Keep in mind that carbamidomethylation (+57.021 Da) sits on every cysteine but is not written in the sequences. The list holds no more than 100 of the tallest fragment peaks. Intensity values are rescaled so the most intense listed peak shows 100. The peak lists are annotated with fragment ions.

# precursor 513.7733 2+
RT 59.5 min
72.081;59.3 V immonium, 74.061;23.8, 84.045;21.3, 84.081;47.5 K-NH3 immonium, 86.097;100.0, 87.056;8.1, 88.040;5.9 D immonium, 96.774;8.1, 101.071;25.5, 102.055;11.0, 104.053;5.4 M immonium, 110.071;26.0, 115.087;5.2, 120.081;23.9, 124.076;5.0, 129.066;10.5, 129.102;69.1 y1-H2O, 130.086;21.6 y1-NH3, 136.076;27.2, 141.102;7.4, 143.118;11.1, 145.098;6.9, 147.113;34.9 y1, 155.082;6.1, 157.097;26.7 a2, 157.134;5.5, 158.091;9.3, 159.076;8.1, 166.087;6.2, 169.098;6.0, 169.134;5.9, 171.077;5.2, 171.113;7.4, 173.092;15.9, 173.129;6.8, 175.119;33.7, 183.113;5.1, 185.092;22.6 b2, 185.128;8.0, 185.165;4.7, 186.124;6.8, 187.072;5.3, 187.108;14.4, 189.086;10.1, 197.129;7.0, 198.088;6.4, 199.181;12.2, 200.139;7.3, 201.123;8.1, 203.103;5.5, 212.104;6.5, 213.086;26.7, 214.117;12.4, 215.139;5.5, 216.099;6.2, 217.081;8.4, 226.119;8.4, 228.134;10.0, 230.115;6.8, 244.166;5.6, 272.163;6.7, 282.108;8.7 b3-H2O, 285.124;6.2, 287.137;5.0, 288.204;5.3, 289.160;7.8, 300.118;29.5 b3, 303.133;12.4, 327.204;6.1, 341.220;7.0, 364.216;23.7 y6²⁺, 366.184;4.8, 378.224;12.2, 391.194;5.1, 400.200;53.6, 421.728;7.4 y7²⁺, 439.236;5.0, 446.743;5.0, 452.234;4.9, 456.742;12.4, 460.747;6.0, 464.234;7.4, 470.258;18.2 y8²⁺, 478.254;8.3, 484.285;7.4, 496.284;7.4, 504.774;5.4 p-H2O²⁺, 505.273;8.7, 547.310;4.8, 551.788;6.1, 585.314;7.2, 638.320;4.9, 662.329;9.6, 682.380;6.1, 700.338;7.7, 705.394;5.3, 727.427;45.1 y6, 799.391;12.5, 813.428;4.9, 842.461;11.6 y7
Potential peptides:
1. SPDPMRPVK	secure, 98%
PTMs: none
Share of listed intensity explained: 33%
Backbone bonds with an ion: 4 of 8
Stretches of unproven order: P4-V8

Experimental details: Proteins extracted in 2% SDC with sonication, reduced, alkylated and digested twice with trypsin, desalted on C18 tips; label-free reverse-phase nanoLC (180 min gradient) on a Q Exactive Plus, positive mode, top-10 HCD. Recorded for this sample: organism: Synechococcus; treatment: cyanophage infection. The peptides result from digestion with trypsin. Fragment ions were generated by HCD.